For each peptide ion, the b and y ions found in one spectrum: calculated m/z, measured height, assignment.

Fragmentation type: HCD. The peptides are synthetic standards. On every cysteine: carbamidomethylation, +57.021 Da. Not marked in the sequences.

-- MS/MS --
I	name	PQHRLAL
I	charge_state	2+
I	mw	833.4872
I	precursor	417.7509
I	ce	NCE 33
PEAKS
132.102 : 8 (y1), 203.139 : 4 (y2), 226.119 : 18 (b2),
260.143 : 11 (b4^2+), 305.195 : 7 (y5^2+), 316.685 : 8 (b5^2+),
352.204 : 9 (b6^2+), 363.178 : 2 (b3), 369.224 : 2 (y6^2+),
472.324 : 14 (y4), 519.279 : 6 (b4), 609.383 : 100 (y5),
632.363 : 1 (b5), 703.400 : 4 (b6), 737.442 : 67 (y6)

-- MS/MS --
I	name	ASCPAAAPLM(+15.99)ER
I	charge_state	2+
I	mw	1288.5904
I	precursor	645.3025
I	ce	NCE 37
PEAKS
159.076 : 6 (b2), 175.119 : 31 (y1), 304.162 : 11 (y2),
319.107 : 14 (b3), 416.160 : 6 (b4), 451.197 : 3 (y3),
486.253 : 8 (y9^2+), 564.281 : 6 (y4), 661.334 : 100 (y5),
732.371 : 53 (y6), 803.408 : 58 (y7), 874.445 : 44 (y8),
971.498 : 72 (y9)

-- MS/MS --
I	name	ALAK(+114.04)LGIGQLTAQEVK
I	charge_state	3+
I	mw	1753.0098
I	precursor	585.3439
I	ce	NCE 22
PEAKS
147.113 : 4 (y1), 185.128 : 29 (b2), 246.181 : 4 (y2),
256.166 : 6 (b3), 338.187 : 4 (y6^2+), 375.224 : 2 (y3),
391.250 : 1 (b7^2+), 394.729 : 6 (y7^2+), 419.761 : 1 (b8^2+),
458.759 : 4 (y8^2+), 483.790 : 10 (b9^2+), 487.269 : 7 (y9^2+),
498.303 : 6 (b4), 503.282 : 6 (y4), 540.332 : 7 (b10^2+),
543.811 : 3 (y10^2+), 572.322 : 9 (y11^2+), 574.320 : 17 (y5),
590.856 : 4 (b11^2+), 611.388 : 10 (b5), 628.864 : 12 (y12^2+),
668.409 : 5 (b6), 675.367 : 50 (y6), 749.933 : 20 (y13^2+),
754.925 : 2 (b14^2+), 781.493 : 10 (b7), 785.452 : 100 (y14^2+),
788.451 : 24 (y7), 838.515 : 4 (b8), 841.994 : 2 (y15^2+),
916.510 : 3 (y8), 966.573 : 11 (b9), 973.531 : 9 (y9),
1079.657 : 2 (b10), 1143.637 : 3 (y11), 1256.721 : 2 (y12)

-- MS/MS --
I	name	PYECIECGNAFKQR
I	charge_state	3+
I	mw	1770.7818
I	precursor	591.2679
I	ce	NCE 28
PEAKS
175.119 : 7 (y1), 261.123 : 35 (b2), 289.674 : 4 (y4^2+),
303.178 : 11 (y2), 325.193 : 4 (y5^2+), 382.214 : 3 (y6^2+),
390.166 : 20 (b3), 410.725 : 5 (y7^2+), 431.272 : 11 (y3),
490.740 : 17 (y8^2+), 550.197 : 14 (b4), 555.261 : 18 (y9^2+),
578.341 : 17 (y4), 611.803 : 19 (y10^2+), 649.378 : 10 (y5),
663.281 : 10 (b5), 691.819 : 49 (y11^2+), 756.340 : 100 (y12^2+),
763.421 : 5 (y6), 792.323 : 10 (b6), 820.442 : 12 (y7),
837.872 : 66 (y13^2+), 952.354 : 1 (b7), 980.473 : 13 (y8),
1009.375 : 1 (b8), 1109.516 : 9 (y9), 1123.418 : 2 (b9),
1194.455 : 1 (b10), 1222.600 : 3 (y10)